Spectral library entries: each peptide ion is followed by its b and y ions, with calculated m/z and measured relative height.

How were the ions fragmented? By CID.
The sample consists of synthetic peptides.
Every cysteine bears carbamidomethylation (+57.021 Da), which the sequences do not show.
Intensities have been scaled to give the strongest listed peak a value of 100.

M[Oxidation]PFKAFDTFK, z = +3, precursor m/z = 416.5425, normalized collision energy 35
147.113 [1] = y1
147.594 [1] = y2++
198.118 [1] = y3++
245.095 [1] = b2
255.632 [2] = y4++
260.633 [1] = b4++
294.181 [1] = y2
296.152 [1] = b5++
329.166 [1] = y5++
364.684 [1] = y6++
369.686 [2] = b6++
392.164 [1] = b3
395.229 [100] = y3
427.199 [1] = b7++
428.732 [3] = y7++
477.723 [1] = b8++
502.266 [7] = y8++
510.256 [5] = y4
520.259 [1] = b4
550.792 [22] = y9++
551.257 [22] = b9++
591.296 [1] = b5
657.324 [2] = y5
728.361 [1] = y6
738.364 [1] = b6
853.391 [1] = b7
856.456 [1] = y7
954.439 [1] = b8

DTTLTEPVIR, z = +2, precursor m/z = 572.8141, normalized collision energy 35
175.119 [2] = y1
217.082 [3] = b2
288.203 [2] = y2
318.130 [7] = b3
357.711 [1] = y6++
387.271 [1] = y3
414.253 [6] = y7++
431.214 [25] = b4
464.777 [22] = y8++
484.324 [40] = y4
515.301 [2] = y9++
532.261 [21] = b5
613.367 [38] = y5
661.304 [17] = b6
714.414 [100] = y6
758.357 [1] = b7
827.499 [18] = y7
857.425 [1] = b8
928.546 [12] = y8
970.509 [7] = b9

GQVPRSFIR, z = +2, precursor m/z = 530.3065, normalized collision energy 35
175.119 [24] = y1
186.087 [32] = b2
285.156 [8] = b3
288.203 [5] = y2
313.174 [1] = b6++
382.208 [1] = b4
386.709 [1] = b7++
388.232 [23] = y6++
435.271 [4] = y3
437.767 [20] = y7++
443.251 [3] = b8++
501.796 [15] = y8++
522.303 [100] = y4
538.310 [4] = b5
625.342 [4] = b6
678.405 [1] = y5
772.410 [10] = b7
775.457 [10] = y6
874.526 [6] = y7
885.494 [49] = b8
1002.584 [1] = y8

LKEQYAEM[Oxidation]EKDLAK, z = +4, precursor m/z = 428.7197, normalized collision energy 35
147.113 [3] = y1
166.121 [1] = y3++
186.118 [1] = b3++
218.150 [2] = y2
223.634 [1] = y4++
235.138 [1] = y6+++
242.186 [5] = b2
250.147 [2] = b4++
284.149 [1] = y7+++
287.682 [1] = y5++
327.164 [1] = y8+++
331.234 [23] = y3
331.679 [23] = b5++
350.843 [11] = y9+++
352.203 [2] = y6++
371.229 [3] = b3
405.197 [1] = y10+++
431.719 [1] = b7++
446.261 [3] = y4
461.215 [7] = b11+++
490.242 [43] = y8++
490.898 [32] = y12+++
499.287 [6] = b4
505.237 [1] = b8++
522.589 [4] = b13+++
525.760 [100] = y9++
569.758 [1] = b9++
574.356 [2] = y5
607.292 [51] = y10++
633.805 [1] = b10++
662.351 [5] = b5
671.321 [2] = y11++
691.319 [4] = b11++
703.398 [2] = y6
733.388 [1] = b6
735.843 [7] = y12++
747.861 [12] = b12++
783.379 [1] = b13++
850.434 [1] = y7
862.430 [1] = b7
979.477 [1] = y8
1009.466 [1] = b8
1050.514 [1] = y9